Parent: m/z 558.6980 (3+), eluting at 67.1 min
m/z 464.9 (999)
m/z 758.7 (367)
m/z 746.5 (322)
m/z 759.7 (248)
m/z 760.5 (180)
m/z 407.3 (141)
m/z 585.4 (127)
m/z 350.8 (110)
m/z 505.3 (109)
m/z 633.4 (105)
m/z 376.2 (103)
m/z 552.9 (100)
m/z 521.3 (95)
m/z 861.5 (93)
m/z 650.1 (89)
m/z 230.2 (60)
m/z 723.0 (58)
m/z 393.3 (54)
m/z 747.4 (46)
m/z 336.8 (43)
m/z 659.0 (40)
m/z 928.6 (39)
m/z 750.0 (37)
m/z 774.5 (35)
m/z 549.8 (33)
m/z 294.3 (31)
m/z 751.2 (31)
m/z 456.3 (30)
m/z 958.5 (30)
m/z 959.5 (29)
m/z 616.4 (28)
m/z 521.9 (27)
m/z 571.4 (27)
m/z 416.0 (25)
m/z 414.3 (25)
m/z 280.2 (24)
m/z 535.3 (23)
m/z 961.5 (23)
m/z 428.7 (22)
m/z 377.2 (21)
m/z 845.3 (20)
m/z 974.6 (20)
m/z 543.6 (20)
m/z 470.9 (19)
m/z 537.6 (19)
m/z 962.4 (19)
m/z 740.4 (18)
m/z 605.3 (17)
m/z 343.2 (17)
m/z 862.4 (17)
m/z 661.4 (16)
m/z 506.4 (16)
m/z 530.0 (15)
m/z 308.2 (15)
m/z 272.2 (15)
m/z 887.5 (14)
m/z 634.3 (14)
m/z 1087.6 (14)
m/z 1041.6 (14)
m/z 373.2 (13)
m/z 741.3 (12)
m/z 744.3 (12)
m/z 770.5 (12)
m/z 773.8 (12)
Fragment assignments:
b1^2+	294.3
b2^2+	350.8
y1	376.2
y1 isotope	377.2
b3^2+	407.3
b4^2+	464.9
y2	505.3
y2 isotope	506.4
b5^2+	521.3
y7-H2O^2+	535.3
prec-H2O^3+	552.9
b6^2+	585.4
y3-NH3	616.4
y3	633.4
y3 isotope	634.3
b7^2+	650.1
y4	746.5
y4 isotope	747.4
y5	861.5
y5 isotope	862.4
b4	928.6
y6	974.6
Putative peptide: [TMT6plex]-K[TMT6plex]IIDIQEK[TMT6plex] (confidence 55%) or [TMT6plex]-K[TMT6plex]LIDIQEK[TMT6plex] (confidence 40%)
Leucine and isoleucine cannot be told apart here.

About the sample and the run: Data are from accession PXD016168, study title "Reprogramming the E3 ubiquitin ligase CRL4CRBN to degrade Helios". Sample source (organism): Homo sapiens. The study develops small-molecule molecular glues that reprogram the CRL4-CRBN E3 ligase to degrade the Treg transcription factor Helios. Global proteomics in Jurkat cells treated with DMSO (triplicate) or 1 µM of compound ALV1 or ALV2 for 4 hours assesses degradation selectivity, with all conditions multiplexed in one TMT 11-plex pool analysed as 24 fractions. Conditions of this sample: run type: fraction series; strain: Jurkat; material: cells; health: T-cell acute lymphoblastic leukemia cell line; time: 4 hours; tmt channels: vehicle (DMSO) x3, ALV1 1 µM, ALV2 1 µM; fraction: 6. Peptides were produced with trypsin as the protease. Instrument and fragmentation method: Orbitrap Fusion Lumos, CID. Low-resolution MS/MS; allow 0.5 m/z on fragment masses.